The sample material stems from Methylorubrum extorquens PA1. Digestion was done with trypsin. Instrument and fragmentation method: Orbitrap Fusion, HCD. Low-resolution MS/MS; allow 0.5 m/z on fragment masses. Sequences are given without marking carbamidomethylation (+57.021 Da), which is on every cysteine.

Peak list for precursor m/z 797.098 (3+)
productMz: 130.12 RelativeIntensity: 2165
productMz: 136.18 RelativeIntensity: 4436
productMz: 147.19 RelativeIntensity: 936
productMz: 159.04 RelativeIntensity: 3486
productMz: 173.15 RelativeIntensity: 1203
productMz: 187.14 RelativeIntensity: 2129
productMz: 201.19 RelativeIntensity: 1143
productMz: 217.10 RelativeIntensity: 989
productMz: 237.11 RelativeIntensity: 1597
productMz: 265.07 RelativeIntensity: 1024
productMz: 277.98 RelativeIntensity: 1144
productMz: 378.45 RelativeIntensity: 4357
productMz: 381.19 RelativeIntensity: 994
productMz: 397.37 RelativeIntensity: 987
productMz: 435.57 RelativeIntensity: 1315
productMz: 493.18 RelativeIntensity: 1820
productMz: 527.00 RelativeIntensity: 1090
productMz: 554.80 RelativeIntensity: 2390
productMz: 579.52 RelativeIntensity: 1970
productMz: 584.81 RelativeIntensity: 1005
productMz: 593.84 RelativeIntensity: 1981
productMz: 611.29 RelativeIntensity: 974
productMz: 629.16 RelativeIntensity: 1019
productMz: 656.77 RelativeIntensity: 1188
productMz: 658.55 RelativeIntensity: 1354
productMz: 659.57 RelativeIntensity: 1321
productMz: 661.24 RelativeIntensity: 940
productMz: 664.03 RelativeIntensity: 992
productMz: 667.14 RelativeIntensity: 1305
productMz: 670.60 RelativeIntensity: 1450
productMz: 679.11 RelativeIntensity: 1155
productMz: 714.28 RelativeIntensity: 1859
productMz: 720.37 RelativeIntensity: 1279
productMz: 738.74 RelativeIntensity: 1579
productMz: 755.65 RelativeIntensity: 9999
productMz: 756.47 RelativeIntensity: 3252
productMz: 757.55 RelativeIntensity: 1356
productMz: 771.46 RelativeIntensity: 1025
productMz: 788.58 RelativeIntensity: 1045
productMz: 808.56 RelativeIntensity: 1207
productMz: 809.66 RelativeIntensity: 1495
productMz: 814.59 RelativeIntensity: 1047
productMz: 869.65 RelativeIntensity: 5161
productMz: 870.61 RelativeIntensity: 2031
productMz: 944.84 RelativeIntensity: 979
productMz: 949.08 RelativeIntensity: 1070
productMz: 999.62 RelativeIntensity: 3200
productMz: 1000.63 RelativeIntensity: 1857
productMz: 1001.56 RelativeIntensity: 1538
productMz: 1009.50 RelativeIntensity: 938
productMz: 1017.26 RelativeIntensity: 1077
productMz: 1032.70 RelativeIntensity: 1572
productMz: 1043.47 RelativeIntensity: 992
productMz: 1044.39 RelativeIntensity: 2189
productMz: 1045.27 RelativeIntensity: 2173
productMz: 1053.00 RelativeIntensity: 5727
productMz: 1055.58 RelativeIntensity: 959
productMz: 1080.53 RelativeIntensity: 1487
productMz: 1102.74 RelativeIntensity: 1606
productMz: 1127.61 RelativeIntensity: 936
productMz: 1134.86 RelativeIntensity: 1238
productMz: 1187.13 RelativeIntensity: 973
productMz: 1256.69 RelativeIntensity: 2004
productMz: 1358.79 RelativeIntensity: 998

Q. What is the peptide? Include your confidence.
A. ADVSEIRLDWATYNPVSLVLK (near certain)

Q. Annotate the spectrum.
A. imm Y (136.18), y1+ (147.19), imm W (159.04), b2+ (187.14), y7++ (378.45), y8++ (435.57), b11++ (629.16), y6+ (658.55), b12-H2O++ (670.60), y7+ (755.65), y7+ isotope (756.47), b7+ (771.46), y8+ (869.65), y8+ isotope (870.61), y16++ (944.84), b9+ (999.62), b9+ isotope (1000.63), y9+ (1032.70), y18++ (1053.00), b11+ (1256.69)

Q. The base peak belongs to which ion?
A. Peak m/z 755.65 -> y7+: the last 7 residues (PVSLVLK), charge 1+.